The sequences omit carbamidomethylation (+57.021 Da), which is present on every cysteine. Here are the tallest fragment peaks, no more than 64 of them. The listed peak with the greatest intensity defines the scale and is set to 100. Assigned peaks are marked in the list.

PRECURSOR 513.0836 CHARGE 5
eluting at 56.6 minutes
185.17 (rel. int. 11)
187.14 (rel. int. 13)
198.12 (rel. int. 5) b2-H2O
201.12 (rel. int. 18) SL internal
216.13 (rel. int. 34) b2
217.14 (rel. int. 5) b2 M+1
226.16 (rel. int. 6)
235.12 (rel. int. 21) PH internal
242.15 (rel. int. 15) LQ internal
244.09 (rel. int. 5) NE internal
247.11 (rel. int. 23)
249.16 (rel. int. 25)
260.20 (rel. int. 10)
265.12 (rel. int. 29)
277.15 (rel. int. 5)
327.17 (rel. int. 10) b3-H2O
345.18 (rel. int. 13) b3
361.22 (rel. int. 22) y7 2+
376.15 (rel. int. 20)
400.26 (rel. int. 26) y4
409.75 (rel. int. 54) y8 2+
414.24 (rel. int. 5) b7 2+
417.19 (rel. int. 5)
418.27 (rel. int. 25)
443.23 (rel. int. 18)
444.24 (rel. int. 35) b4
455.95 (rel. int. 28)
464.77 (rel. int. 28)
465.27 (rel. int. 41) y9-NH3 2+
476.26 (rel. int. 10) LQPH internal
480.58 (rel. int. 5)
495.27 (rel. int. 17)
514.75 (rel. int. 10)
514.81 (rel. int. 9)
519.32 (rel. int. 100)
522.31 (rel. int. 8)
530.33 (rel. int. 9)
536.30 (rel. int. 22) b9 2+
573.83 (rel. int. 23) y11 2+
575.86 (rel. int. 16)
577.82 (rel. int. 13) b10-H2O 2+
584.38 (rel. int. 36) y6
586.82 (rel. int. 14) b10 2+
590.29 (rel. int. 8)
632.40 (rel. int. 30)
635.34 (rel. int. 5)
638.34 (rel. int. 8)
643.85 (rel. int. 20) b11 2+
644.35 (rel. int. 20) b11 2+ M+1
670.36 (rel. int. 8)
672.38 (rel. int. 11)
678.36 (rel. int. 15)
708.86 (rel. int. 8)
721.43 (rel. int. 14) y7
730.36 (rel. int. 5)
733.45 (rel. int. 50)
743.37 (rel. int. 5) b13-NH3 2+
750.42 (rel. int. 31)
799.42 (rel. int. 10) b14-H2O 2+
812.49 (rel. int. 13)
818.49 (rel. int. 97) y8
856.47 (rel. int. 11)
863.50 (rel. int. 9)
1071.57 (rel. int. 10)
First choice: SKEVINRPFTNESLQPHALGPVK [very high, 99%]
Modifications: none
Formula: C114H185N33O34
Precursor mass error: +2.1 ppm
Intensity explained: 48%
Bonds covered: 12 of 22
From protein: Kinesin-like protein KIF22 (KIF22, Q14807)

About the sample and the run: The sample under study is from Homo sapiens. Experimental condition: treatment: SP1 motif DNA; method: label-free. Digestion was done with trypsin. Fragmentation method: HCD.